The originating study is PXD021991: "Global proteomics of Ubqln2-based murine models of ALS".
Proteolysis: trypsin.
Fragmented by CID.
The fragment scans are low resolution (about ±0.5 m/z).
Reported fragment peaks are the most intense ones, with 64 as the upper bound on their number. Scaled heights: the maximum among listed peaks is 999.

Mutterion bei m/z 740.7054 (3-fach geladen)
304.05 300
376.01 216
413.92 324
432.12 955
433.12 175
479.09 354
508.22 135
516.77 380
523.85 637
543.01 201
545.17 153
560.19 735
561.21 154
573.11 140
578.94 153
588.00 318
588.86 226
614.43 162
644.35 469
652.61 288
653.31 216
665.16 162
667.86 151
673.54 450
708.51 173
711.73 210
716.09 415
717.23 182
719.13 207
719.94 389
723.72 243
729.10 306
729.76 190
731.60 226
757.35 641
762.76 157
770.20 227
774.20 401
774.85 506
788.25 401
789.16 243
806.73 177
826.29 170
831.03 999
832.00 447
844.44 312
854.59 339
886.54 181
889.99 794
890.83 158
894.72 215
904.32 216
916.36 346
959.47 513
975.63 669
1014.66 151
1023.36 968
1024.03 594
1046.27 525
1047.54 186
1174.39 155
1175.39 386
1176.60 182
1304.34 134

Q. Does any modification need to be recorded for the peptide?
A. Yes. Mods: a TMT 6/10/11-plex tag on the N-terminus.

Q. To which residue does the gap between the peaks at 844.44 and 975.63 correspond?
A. Subtraction gives 131.19, which matches the residue mass of methionine (M) (131.04).

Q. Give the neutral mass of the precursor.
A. 2219.094 Da; that is (m/z − 1.00728) times 3.

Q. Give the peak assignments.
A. 831.03 (b13(2+)), 1023.36 (b16(2+)), 432.12 (y3), 560.19 (y4), 975.63 (b7), 757.35 (b5), 523.85 (b8(2+)), 959.47 (b15(2+)), 774.85 (b12(2+)), 644.35 (b4), 673.54 (y5), 788.25 (y6), 1175.39 (b9), 916.36 (y7), 588.00 (y9(2+) or b9(2+)), 844.44 (b6), 304.05 (y2), 652.61 (b10(2+)), 789.16 (y6 isotope), 770.20 (y6-H2O), 894.72 (b14(2+)), 433.12 (y3 isotope), 826.29 (b6-H2O), 614.43 (y10-H2O(2+)), 1174.39 (y9), 561.21 (y4 isotope), 545.17 (b3), 1014.66 (b16-H2O(2+))

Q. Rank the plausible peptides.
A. [TMT6plex]-DVTVLSMAEEQDLQQER (99%)

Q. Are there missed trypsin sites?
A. Missed cleavages: none.

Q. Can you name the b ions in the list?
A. b3, b4, b5, b6, b7, b8, b9, b10, b12, b13, b14, b15 and b16.